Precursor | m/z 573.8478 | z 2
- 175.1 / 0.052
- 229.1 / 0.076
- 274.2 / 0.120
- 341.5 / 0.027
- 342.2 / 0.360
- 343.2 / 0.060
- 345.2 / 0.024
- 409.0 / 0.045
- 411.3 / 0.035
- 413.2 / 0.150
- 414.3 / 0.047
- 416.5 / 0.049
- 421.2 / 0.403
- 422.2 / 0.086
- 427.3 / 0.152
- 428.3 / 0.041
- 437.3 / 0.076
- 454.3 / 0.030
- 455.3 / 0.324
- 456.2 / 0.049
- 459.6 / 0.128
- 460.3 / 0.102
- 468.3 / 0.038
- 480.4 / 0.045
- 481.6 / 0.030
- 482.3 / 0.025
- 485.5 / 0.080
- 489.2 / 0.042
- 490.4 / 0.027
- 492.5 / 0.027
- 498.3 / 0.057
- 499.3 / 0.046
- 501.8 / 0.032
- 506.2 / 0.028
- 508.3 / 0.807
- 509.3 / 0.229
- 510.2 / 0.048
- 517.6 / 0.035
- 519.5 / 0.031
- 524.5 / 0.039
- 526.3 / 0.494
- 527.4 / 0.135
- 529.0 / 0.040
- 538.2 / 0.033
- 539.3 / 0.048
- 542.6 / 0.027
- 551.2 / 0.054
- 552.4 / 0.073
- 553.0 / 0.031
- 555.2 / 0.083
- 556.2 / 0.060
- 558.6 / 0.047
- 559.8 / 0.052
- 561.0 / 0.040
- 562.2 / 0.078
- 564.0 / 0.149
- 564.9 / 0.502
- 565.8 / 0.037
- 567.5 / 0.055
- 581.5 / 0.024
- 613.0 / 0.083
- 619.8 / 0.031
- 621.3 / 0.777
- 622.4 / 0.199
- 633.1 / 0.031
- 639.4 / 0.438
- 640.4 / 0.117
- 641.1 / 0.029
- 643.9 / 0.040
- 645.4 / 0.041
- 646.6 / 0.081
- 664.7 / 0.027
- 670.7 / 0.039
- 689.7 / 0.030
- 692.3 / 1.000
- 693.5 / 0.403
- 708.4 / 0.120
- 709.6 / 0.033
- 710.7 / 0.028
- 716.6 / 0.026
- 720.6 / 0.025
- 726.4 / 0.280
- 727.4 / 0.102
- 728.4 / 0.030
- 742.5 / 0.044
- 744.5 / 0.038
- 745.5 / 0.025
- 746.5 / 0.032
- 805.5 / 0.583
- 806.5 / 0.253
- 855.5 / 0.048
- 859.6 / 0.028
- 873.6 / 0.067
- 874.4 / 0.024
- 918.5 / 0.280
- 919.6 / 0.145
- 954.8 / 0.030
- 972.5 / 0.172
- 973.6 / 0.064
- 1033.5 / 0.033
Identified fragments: {"175.1": "y1", "229.1": "b2", "274.2": "y2", "342.2": "b3", "421.2": "y3", "422.2": "y3 13C", "427.3": "a4", "437.3": "b4-H2O", "455.3": "b4", "456.2": "b4 13C", "508.3": "y4", "509.3": "y4 13C", "526.3": "b5", "527.4": "b5 13C", "564.9": "prec-H2O²⁺", "621.3": "y5", "622.4": "y5 13C", "639.4": "b6", "640.4": "b6 13C", "692.3": "y6", "693.5": "y6 13C", "708.4": "b7-H2O", "709.6": "b7-H2O 13C", "726.4": "b7", "727.4": "b7 13C", "805.5": "y7", "806.5": "y7 13C", "855.5": "b8-H2O", "873.6": "b8", "874.4": "b8 13C", "918.5": "y8", "919.6": "y8 13C", "972.5": "b9", "973.6": "b9 13C", "1033.5": "y9"}
Best candidate: IDIIALSFVR
ID confidence: 98%
Precursor error: +0.2 ppm
Share of listed intensity explained: 75%
Bond coverage: 9 of 9
Measured neutral mass: 1145.681 Da

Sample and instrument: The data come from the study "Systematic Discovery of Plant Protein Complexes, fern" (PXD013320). Material from Ceratopteris richardii was analysed. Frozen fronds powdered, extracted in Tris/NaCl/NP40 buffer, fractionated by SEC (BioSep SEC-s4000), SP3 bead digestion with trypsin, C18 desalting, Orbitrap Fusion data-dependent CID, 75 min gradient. Conditions of this sample: run type: fraction series; material: frond extract; extract: native extract, size exclusion chromatography. The proteins underwent trypsin digestion. Tandem mass spectra were obtained on Orbitrap Fusion. Low-resolution MS/MS; allow 0.5 m/z on fragment masses.